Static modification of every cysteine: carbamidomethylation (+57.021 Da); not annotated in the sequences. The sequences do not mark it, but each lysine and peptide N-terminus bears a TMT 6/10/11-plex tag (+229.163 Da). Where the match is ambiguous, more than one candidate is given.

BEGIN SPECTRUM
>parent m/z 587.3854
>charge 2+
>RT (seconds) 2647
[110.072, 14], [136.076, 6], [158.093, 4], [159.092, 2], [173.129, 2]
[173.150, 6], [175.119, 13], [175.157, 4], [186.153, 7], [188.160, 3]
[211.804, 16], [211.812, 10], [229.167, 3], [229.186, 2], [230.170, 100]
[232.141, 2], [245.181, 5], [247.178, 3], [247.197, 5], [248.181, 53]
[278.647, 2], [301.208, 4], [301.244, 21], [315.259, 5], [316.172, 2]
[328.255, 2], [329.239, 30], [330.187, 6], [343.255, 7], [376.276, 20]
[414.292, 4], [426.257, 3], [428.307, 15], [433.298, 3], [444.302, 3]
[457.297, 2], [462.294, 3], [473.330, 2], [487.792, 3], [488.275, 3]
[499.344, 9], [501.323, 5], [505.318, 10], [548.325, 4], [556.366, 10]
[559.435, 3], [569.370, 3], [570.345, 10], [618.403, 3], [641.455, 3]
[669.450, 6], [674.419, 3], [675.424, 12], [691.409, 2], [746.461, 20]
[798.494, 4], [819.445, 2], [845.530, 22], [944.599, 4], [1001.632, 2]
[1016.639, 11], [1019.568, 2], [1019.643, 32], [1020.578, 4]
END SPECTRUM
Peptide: VVAGLEK
Reliability: 0.99
Not ruled out: -
Elemental formula: C48[13C]8H98N10[15N]2O14
Calculated mass: 1172.7535 Da
Precursor mass error: +2.4 ppm
Explained intensity: 49%
Cleavages seen: 6 of 6
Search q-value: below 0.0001
Measured neutral mass: 1172.756 Da
Residues whose order the peaks leave open: none
Ions assigned: cleaved tag = 230.170 | a1 = 301.244 | b1 = 329.239 | y1 = 376.276 | b2 = 428.307 | b3 = 499.344 | y2 = 505.318 | b4 = 556.366 | y3 = 618.403 | a5 = 641.455 | b5 = 669.450 | y4 = 675.424 | y5 = 746.461 | b6 = 798.494 | y6 = 845.530

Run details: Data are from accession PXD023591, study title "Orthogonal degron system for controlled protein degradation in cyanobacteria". Derived from Synechococcus elongatus PCC 7942 = FACHB-805. The study installs and optimizes an orthogonal degron system for inducible, controlled protein degradation in the cyanobacterium Synechococcus elongatus PCC 7942. Proteome-wide effects were assessed by TMT-labelled quantitative proteomics comparing uninduced cultures with cultures induced for 2 h and 4 h, three replicates each, all multiplexed in one run. Acetone precipitation, TFE-assisted reduction/alkylation, trypsin/LysC digestion, C18 StageTip cleanup, TMT labelling and pooling; nanoLC C18 125-min gradient on Q Exactive HF-X, top-15 HCD DDA. Proteins were digested with trypsin.